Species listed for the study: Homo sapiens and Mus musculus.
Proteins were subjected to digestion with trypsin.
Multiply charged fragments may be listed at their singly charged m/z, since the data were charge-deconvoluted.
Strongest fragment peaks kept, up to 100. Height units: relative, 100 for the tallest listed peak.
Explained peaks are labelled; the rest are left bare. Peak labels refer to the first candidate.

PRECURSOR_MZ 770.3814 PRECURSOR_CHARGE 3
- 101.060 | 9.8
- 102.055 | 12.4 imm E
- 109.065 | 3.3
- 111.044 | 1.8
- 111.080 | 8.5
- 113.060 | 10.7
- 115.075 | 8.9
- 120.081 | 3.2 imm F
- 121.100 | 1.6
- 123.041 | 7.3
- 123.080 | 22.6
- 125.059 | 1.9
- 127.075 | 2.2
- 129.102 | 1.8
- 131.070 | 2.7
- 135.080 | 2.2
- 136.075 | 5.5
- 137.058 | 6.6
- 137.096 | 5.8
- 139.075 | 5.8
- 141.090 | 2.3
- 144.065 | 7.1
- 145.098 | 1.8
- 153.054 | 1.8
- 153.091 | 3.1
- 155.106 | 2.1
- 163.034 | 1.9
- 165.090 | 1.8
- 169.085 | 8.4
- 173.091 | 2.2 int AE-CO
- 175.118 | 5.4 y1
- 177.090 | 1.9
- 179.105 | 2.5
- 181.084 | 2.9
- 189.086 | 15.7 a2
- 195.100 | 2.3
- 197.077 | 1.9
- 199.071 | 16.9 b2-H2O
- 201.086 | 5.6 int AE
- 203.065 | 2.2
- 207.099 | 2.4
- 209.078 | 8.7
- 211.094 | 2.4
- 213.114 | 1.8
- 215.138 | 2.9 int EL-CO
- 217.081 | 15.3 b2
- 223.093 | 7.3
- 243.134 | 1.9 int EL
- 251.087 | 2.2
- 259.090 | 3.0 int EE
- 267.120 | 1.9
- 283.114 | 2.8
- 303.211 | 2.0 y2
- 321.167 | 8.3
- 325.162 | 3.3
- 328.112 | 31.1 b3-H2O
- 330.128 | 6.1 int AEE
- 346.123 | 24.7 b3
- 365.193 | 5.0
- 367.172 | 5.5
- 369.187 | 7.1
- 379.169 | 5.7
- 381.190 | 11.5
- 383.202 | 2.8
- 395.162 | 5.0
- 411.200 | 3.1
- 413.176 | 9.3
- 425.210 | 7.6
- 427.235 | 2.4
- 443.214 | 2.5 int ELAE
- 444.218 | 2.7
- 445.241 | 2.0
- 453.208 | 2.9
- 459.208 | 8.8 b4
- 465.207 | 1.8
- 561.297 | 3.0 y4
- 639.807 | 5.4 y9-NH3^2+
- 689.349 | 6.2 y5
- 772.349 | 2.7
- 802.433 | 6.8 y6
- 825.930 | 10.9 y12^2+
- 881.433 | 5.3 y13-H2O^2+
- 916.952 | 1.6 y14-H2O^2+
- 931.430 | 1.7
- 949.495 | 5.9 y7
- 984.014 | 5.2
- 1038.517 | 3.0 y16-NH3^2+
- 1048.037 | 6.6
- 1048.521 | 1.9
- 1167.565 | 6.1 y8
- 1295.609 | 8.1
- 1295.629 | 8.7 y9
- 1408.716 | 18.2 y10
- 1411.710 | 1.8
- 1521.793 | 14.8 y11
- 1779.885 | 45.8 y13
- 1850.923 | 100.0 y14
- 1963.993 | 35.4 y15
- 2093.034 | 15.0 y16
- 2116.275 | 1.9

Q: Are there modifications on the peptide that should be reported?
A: Yes. Modification list: dioxidation on W11.

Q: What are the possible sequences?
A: DTELAEELLQW(+31.99)FLQEEKR
ID confidence: strong, 90%

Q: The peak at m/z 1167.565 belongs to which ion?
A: At m/z 1167.565 the ion is y8, which denotes the last 8 residues (WFLQEEKR), charge 1+.

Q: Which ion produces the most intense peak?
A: The identity of the m/z 1850.923 peak is y14: the last 14 residues (AEELLQWFLQEEKR), charge 1+.

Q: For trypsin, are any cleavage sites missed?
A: 1, located after K17.

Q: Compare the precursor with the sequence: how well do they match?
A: A theoretical m/z of 770.3814 puts the error at 0.0 ppm.